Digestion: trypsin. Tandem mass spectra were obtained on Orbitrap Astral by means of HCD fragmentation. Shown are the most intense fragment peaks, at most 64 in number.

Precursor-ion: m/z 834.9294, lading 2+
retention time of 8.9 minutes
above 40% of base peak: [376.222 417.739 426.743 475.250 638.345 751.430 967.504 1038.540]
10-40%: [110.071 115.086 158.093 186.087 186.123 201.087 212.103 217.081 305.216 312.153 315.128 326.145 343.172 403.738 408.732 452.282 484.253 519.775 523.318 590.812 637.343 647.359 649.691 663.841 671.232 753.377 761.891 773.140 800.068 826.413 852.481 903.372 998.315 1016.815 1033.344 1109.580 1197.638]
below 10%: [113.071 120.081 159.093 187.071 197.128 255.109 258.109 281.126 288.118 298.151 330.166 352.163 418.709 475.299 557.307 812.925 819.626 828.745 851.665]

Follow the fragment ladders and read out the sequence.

From precursor m/z 834.9294 and charge 2+, the neutral mass comes to 1667.844 Da.

b series, reading in from the N-terminus, initial value a proton (1.007):
b1 452.282: +451.275 = F with the terminal +304.21
b2 523.318: +71.036 = A
b3 638.345: +115.027 = D
b4 751.430: +113.085 = L/I
b5 852.481: +101.051 = T
b6 967.504: +115.023 = D
b7 1038.540: +71.036 = A
b8 1109.580: +71.040 = A
Remainder from the last b ion to MH+ minus water: 541.26 = a gap (residues unknown)

Together the steps give (tmtpro)-FADLTDAA<gap 541.26>, with each open stretch written as its mass. Leu and Ile weigh the same, so both are written L.

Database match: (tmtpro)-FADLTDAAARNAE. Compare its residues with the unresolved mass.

The gap of 541.26 is ARNAE, calculated 541.261.
Peptide mass: 1667.844 Da (calculated).

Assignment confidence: 0.99
Ion assignments: 638.345 is b3; 967.504 is b6; 1038.540 is b7; 751.430 is b4; 1109.580 is b8; 452.282 is b1; 315.128 is y3-H2O; 523.318 is b2; 852.481 is b5; 305.216 is tag ion; 312.153 is DLT-H2O internal; 826.413 is prec-NH3++; 201.087 is y2-H2O; 120.081 is imm F; 288.118 is TDA internal; 330.166 is DLT internal; 258.109 is DAA internal